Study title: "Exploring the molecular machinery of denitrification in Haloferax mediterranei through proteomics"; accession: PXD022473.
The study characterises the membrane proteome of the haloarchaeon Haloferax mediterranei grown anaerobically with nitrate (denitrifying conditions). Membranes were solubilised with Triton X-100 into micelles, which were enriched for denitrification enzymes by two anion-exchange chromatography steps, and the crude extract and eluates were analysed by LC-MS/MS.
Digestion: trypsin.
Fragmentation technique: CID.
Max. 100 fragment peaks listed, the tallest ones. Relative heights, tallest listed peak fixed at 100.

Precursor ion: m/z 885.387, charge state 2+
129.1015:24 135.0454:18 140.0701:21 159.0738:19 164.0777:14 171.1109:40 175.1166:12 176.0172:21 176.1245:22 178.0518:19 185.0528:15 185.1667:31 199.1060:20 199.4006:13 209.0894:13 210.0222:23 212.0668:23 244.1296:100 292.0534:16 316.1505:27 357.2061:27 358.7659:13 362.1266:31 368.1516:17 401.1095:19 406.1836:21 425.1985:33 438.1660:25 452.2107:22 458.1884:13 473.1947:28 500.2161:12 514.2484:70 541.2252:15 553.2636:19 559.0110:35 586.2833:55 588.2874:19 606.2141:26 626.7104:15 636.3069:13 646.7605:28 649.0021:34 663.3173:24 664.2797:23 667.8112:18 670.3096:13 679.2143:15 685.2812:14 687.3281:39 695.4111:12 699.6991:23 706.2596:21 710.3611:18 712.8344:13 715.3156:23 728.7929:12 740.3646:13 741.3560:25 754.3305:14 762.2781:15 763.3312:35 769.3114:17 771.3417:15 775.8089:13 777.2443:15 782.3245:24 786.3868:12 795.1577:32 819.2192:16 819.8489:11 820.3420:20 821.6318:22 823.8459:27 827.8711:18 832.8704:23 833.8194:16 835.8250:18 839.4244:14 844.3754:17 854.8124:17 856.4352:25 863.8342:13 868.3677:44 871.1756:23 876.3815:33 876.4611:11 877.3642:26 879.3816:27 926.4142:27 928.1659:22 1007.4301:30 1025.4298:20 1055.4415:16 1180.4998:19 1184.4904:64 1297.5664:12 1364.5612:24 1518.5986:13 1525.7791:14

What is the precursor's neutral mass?
1768.759 Da. Working: subtract the proton mass 1.00728 from the m/z, then multiply by 2.

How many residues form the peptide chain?
Residue count: 14.

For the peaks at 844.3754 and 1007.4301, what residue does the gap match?
For a gap of 163.0547, the match is tyrosine (Y), with residue mass 163.0633.

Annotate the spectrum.
175.1166: y1 +R
406.1836: y3 +C[Carbamidomethyl]A
664.2797: y5 +EE
763.3312: y6 +V
926.4142: y7 +Y
1055.4415: y8 +E
1184.4904: y9 +E
1297.5664: y10 +I
827.8711: y13^2 +NDK
473.1947: b4
586.2833: b5 +I
715.3156: b6 +E
844.3754: b7 +E
1007.4301: b8 +Y
1364.5612: b11 +VEE
212.0668: b2-18
687.3281: a6
876.3815: precursor-18^2

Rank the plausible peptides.
DNDKIEEYVEEC[Carbamidomethyl]AR
Confidence: 99%
Lower-ranked matches: nothing close

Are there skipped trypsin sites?
Cleavage was missed after K4, for a total of 1.

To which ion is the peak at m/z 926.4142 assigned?
At m/z 926.4142 the ion is y7, which denotes the last 7 residues (YVEECAR), charge 1+.

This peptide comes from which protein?
Phosphosulfolactate synthase (HFX_5167, I3R9U1), residues 97 to 110.

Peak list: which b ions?
b4, b5, b6, b7, b8 and b11.